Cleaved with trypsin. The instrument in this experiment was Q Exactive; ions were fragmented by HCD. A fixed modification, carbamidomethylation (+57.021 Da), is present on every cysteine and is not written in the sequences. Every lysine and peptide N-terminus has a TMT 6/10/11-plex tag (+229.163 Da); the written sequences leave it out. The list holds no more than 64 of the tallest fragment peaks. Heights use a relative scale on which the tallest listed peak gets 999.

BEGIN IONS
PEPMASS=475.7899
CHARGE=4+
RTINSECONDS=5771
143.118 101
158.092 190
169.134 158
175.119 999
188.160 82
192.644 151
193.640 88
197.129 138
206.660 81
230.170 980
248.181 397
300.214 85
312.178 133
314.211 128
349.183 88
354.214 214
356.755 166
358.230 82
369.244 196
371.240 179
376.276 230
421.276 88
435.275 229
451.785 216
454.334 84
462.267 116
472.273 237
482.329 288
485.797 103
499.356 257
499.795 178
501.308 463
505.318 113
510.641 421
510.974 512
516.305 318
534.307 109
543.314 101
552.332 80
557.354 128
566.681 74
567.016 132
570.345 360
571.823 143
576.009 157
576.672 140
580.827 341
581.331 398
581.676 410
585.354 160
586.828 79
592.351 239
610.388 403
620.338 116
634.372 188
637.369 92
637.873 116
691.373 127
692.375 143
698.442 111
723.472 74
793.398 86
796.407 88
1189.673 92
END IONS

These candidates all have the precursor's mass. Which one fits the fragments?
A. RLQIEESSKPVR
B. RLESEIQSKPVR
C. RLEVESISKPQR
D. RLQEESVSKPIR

Answer: A, RLQIEESSKPVR. The matched b and y ions number 15 for A, 8 for B, 5 for C and 7 for D.

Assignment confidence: 99%
Ions assigned:
| m/z | ion |
|---|---|
| 158.092 | y1-NH3 |
| 175.119 | y1 |
| 193.640 | b1^2 |
| 230.170 | tag ion |
| 314.211 | b3^2 |
| 354.214 | y3-NH3 |
| 371.240 | y3 |
| 435.275 | b5^2 |
| 451.785 | y6^2 |
| 482.329 | b2-NH3 |
| 499.356 | b2 |
| 499.795 | b6^2 |
| 510.641 | b9^3 |
| 510.974 | b9^3 iso1 |
| 516.305 | y7^2 |
| 534.307 | b7-H2O^2 |
| 543.314 | b7^2 |
| 571.823 | y8-H2O^2 |
| 576.009 | b11^3 |
| 580.827 | y8^2 |
| 581.331 | y8^2 iso1 |
| 586.828 | b8^2 |
| 610.388 | b3-NH3 |
| 637.369 | y9^2 |
| 637.873 | y9^2 iso1 |
| 723.472 | b4-NH3 |